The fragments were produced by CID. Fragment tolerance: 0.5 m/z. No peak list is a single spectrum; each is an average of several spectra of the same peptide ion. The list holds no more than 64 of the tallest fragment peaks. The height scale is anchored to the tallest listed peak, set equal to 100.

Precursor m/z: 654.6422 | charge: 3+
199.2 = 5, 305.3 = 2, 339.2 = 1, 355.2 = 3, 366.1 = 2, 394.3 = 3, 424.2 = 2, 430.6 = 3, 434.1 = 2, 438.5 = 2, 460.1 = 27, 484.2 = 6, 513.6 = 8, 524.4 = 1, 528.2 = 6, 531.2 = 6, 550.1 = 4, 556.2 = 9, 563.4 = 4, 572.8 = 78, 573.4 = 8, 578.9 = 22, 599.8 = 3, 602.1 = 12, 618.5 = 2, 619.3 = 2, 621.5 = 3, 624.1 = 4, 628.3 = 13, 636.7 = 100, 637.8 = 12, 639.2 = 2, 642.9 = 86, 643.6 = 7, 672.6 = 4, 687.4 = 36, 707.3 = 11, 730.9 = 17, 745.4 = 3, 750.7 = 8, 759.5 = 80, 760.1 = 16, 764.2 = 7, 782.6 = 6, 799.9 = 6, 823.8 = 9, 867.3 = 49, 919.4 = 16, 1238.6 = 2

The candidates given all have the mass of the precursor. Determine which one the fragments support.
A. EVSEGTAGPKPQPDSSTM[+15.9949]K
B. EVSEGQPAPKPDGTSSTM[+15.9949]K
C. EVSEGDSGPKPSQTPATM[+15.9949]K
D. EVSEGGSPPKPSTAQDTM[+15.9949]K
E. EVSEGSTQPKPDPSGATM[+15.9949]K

The peptide is EVSEGSTQPKPDPSGATM[+15.9949]K (E). For the b and y ions, the match counts are 4 for A, 5 for B, 5 for C, 6 for D and 13 for E.

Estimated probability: 99%
Annotated peaks: [(460.1, "y9²⁺"), (484.2, "b5-H2O"), (513.6, "b10-H2O²⁺ or b10-NH3²⁺"), (572.8, "y11²⁺"), (578.9, "y17³⁺"), (619.3, "b12-H2O²⁺"), (628.3, "b12²⁺"), (636.7, "y12²⁺"), (687.4, "y13²⁺"), (707.3, "y7"), (730.9, "y14²⁺"), (759.5, "y15²⁺"), (823.8, "y16²⁺"), (867.3, "y17²⁺"), (919.4, "y9")]